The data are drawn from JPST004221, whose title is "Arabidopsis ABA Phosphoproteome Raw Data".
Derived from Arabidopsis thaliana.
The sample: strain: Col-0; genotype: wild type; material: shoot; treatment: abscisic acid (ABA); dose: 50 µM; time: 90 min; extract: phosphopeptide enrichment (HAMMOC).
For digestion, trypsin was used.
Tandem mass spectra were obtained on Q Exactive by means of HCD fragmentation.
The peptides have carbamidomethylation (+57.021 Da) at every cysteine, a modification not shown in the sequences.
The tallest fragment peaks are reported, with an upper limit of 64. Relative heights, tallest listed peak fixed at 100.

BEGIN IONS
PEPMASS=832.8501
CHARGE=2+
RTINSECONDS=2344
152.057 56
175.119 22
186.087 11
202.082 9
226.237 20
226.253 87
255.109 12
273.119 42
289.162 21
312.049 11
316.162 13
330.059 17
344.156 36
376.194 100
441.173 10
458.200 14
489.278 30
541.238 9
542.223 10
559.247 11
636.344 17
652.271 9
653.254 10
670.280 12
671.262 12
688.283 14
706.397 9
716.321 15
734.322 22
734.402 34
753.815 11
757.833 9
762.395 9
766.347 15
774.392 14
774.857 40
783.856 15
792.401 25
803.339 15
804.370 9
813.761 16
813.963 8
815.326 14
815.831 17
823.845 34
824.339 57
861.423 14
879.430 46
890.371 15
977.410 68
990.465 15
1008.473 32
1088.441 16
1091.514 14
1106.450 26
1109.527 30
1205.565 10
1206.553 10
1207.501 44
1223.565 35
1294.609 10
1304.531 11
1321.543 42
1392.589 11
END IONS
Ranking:
1. ASNANTESSS(ph)FISNR | 80%
2. ASNANTESS(ph)SFISNR | 15%
Protein's organism: Arabidopsis thaliana
Explained peaks (first sequence): 175.119 (y1); 186.087 (NA internal); 202.082 (SN internal); 255.109 (b3-H2O); 273.119 (b3); 289.162 (y2); 316.162 (a4); 344.156 (b4); 376.194 (y3); 441.173 (b5-NH3); 458.200 (b5); 489.278 (y4); 541.238 (b6-H2O); 542.223 (b6-NH3); 559.247 (b6); 636.344 (y5); 652.271 (y11-H2O 2+); 670.280 (b7-H2O); 671.262 (b7-NH3); 688.283 (b7); 753.815 (y13 2+); 783.856 (precursor-H3PO4 2+); 792.401 (y7-H3PO4); 803.339 (y6); 823.845 (precursor-H2O 2+); 824.339 (precursor-NH3 2+); 879.430 (y8-H3PO4); 890.371 (y7); 977.410 (y8); 1008.473 (y9-H3PO4); 1088.441 (y9-H2O); 1106.450 (y9); 1109.527 (y10-H3PO4); 1207.501 (y10); 1223.565 (y11-H3PO4); 1294.609 (y12-H3PO4); 1321.543 (y11); 1392.589 (y12)